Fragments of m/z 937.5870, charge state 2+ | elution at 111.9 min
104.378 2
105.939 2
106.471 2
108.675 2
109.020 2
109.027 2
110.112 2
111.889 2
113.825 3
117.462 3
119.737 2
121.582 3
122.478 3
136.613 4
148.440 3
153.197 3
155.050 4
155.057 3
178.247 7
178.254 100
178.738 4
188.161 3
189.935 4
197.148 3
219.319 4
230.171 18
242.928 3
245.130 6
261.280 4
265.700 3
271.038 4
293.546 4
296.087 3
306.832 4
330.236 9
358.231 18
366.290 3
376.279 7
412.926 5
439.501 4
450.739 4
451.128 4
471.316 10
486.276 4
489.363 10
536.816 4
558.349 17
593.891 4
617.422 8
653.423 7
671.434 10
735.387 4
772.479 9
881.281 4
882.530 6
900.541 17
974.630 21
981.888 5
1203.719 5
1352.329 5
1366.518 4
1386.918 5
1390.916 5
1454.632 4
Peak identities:
376.279,y1
489.363,y2
617.422,y3
974.630,y6
358.231,b1
471.316,b2
558.349,b3
671.434,b4
772.479,b5
900.541,b6
653.423,b4-H2O
882.530,b6-H2O
330.236,a1
486.276,int(QPFL)
230.171,intact tag
Peptide matches:
  (+229.16)-QLSLTQPFLQIK(+229.16): almost certain
Monoisotopic mass: 1873.1443 Da
Precursor error: +8.1 ppm
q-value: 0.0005
From protein: Drug resistance transporter, EmrB/QacA subfamily (Dhaf_1686, B8FPR8)
Residues whose order the peaks leave open: P7-L9

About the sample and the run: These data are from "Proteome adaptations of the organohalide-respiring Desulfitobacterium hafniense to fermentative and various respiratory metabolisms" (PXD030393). Source species: Desulfitobacterium hafniense DCB-2. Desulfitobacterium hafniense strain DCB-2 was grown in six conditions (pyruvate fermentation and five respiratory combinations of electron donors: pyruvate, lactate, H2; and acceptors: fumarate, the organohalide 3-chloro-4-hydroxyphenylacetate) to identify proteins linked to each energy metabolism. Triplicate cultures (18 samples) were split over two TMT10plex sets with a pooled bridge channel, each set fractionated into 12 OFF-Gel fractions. Sample details: strain: DCB-2; material: cells; extract: OFF-Gel peptide fraction; fraction: 12. Digestion was done with trypsin. Spectra were recorded on Orbitrap Fusion Lumos using HCD fragmentation.